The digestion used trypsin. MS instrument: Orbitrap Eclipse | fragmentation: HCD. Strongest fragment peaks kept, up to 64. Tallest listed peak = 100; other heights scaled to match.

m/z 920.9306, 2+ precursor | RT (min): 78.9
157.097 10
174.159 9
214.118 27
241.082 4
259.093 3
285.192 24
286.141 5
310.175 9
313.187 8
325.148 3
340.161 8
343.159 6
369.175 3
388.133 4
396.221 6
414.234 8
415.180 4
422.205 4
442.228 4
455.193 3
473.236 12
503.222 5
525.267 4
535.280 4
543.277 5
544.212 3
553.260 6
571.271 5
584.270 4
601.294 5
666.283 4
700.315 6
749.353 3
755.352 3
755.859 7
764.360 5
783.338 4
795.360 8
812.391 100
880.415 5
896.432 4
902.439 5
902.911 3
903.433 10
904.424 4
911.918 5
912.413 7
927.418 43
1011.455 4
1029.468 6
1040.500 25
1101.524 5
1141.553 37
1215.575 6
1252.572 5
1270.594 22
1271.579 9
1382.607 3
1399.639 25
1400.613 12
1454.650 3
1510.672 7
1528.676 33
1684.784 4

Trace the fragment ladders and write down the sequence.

The neutral mass of the precursor (m/z 920.9306, 2+) is 1839.847 Da.

For the y series, read from the C-terminus and start from water plus a proton (19.018):
y2 310.175: +291.157 = a gap (could be K + Y, in either order)
y3 473.236: +163.061 = Y
y4 601.294: +128.058 = Q
y6 812.391: +211.097 = a gap (could be N + P, in either order)
y7 927.418: +115.027 = D
y8 1040.500: +113.082 = L/I
y9 1141.553: +101.053 = T
y10 1270.594: +129.041 = E
y11 1399.639: +129.045 = E
y12 1528.676: +129.037 = E
y(n) 1684.784: +156.108 = a gap (could be R, or G + V, in either order)
Interval from the last y ion to the full peptide (MH+): 156.07 = a gap (could be G + V, in either order)

b series read N-terminus first; origin at a proton (1.007):
b(n) 157.097: +156.090 = a gap (could be R, or G + V, in either order)
b(n) 214.118: +57.021 = G
b(n) 313.187: +99.069 = V
b(n) 442.228: +129.041 = E
b(n) 571.271: +129.043 = E
b(n) 700.315: +129.044 = E
b(n) 1029.468: +329.153 = a gap (residues unknown)

Combined: [156.090]GVEEETLD[211.097]QY[291.157]. These steps give only the mass of each gap. L stands for leucine or isoleucine, which have the same mass.

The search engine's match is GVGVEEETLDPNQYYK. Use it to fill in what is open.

156.090 = GV (calculated 156.090)
211.097 = PN (calculated 211.096)
291.157 = YK (calculated 291.158)
Calculated mass 1839.853 Da; observed 1839.847 Da.

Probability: 0.99
Fragment ions: {"y2": 310.18, "y3": 473.24, "y4": 601.29, "y6": 812.39, "y7": 927.42, "y8": 1040.50, "y9": 1141.55, "y10": 1270.59, "y11": 1399.64, "y12": 1528.68, "y14": 1684.78, "b2": 157.10, "b3": 214.12, "b4": 313.19, "b5": 442.23, "b6": 571.27, "b7": 700.32, "b10": 1029.47, "y4-17": 584.27, "y6-17": 795.36, "y10-18": 1252.57, "y11-17": 1382.61, "y12-18": 1510.67, "b6-18": 553.26, "b9-18": 896.43, "b10-18": 1011.46, "a4": 285.19, "a5": 414.23, "a6": 543.28, "p-18(2+)": 911.92, "p-17(2+)": 912.41, "int EE-18": 241.08, "int EE": 259.09, "int GVE": 286.14, "int PNQ": 340.16, "int EEE": 388.13, "int GVEE": 415.18, "int QYY": 455.19, "int PNQY": 503.22, "int PNQYY": 666.28}